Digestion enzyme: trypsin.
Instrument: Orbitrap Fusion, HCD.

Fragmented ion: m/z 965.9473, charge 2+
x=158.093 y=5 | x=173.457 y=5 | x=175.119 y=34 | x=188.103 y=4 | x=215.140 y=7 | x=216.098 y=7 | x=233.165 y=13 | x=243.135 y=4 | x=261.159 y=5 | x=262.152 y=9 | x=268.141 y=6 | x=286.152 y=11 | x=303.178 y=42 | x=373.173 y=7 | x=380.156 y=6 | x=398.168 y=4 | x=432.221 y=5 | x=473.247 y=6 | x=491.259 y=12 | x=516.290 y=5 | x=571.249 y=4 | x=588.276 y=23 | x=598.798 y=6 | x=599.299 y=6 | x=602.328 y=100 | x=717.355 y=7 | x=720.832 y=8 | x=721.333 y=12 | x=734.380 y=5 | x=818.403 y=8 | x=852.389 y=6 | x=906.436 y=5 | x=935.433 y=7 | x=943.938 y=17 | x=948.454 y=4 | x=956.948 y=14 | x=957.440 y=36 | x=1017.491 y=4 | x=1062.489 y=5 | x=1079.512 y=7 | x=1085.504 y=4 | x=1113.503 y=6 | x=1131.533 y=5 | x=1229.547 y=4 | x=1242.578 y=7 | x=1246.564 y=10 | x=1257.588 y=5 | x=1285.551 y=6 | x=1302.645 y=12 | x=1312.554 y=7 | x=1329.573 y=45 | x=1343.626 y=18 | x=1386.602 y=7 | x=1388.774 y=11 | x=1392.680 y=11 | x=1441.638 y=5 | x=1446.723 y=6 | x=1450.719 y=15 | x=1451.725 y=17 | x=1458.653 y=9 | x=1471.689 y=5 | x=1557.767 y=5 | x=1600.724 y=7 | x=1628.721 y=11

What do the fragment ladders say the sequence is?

The neutral mass of the precursor (m/z 965.9473, 2+) is 1929.880 Da.

The y ions, taken from the C-terminus, build up from water plus a proton (19.018):
y1 175.119: +156.101 = R
y2 303.178: +128.059 = Q
y3 432.221: +129.043 = E
y5 602.328: +170.107 = a gap that could be A + V, or G + L/I
y6 717.355: +115.027 = D
y7 818.403: +101.048 = T
y9 1079.512: +261.109 = a gap that could be F + N
y10 1242.578: +163.066 = Y
y11 1343.626: +101.048 = T
y12 1458.653: +115.027 = D
From the final y ion to the full peptide (MH+): 472.23 = a stretch that the mass alone does not identify

Series: b; read from: N-terminus; start: a proton (1.007):
b2 216.098: +215.091 = a gap that could be N + T, or Q + S
b4 473.247: +257.149 = a gap that could be E + K, or R + T
b5 588.276: +115.029 = D
b7 852.389: +264.113 = a gap that could be T + Y
b9 1113.503: +261.114 = a gap that could be F + N
b11 1329.573: +216.070 = a gap that could be D + T, or E + S
b12 1386.602: +57.029 = G
b14 1628.721: +242.119 = a gap that could be E + L/I, or K + N, or N + Q
Last b -> MH+ - H2O (whole peptide): 284.16 = a gap that could be Q + R

Across the two ladders, b 1386.602 to the complement of y 432.221: 113.07 = L/I

Reading, N- to C-terminus: <215.091><257.149>DTY<261.114>TDGLEQR (unresolved stretches are given as masses). Mass does not tell L from I, so L stands for either.

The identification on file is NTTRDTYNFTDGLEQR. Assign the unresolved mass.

215.091: NT, 215.091 by calculation
257.149: TR, 257.149 by calculation
261.114: NF, 261.111 by calculation
Calculated mass 1929.882 Da; observed 1929.880 Da.

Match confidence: 99%
Matched peaks: 158.093 [y1-17] | 175.119 [y1] | 188.103 [a2] | 215.140 [internal-LE-28] | 216.098 [b2] | 243.135 [internal-LE] | 286.152 [y2-17] | 303.178 [y2] | 432.221 [y3] | 473.247 [b4] | 571.249 [b5-17] | 588.276 [b5] | 602.328 [y5] | 717.355 [y6] | 720.832 [y12-18^2] | 721.333 [y12-18^2 iso1] | 818.403 [y7] | 852.389 [b7] | 956.948 [precursor-18^2] | 957.440 [precursor-17^2] | 1062.489 [y9-17] | 1079.512 [y9] | 1085.504 [a9] | 1113.503 [b9] | 1242.578 [y10] | 1312.554 [b11-17] | 1329.573 [b11] | 1343.626 [y11] | 1386.602 [b12] | 1441.638 [y12-17] | 1458.653 [y12] | 1600.724 [a14] | 1628.721 [b14]